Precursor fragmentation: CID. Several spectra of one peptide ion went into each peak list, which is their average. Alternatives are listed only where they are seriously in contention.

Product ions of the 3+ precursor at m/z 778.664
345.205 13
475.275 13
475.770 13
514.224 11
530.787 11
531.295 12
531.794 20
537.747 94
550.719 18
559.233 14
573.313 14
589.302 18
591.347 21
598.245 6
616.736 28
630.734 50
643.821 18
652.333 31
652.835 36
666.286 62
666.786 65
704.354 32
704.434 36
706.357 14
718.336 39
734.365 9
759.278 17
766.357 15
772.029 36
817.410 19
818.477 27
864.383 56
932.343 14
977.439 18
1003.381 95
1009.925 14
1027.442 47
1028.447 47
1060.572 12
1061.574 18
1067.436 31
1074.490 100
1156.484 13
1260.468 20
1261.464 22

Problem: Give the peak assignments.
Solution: 537.747 = y8^2+ | 550.719 = b12^2+ | 589.302 = y4 | 630.734 = b13^2+ | 666.286 = y10^2+ | 666.786 = y10^2+ isotope | 718.336 = y5 | 759.278 = b15^2+ | 817.410 = y6 | 932.343 = b10 | 977.439 = y7 | 1003.381 = b11 | 1009.925 = y18^2+ | 1067.436 = y19^2+ | 1074.490 = y8 | 1260.468 = b13 | 1261.464 = b13 isotope

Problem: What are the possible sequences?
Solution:
  AEDGGGSKDDAPC[Carbamidomethyl]PC[Carbamidomethyl]VEWLDR [secure, 99%]

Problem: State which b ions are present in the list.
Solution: b10, b11, b12, b13 and b15.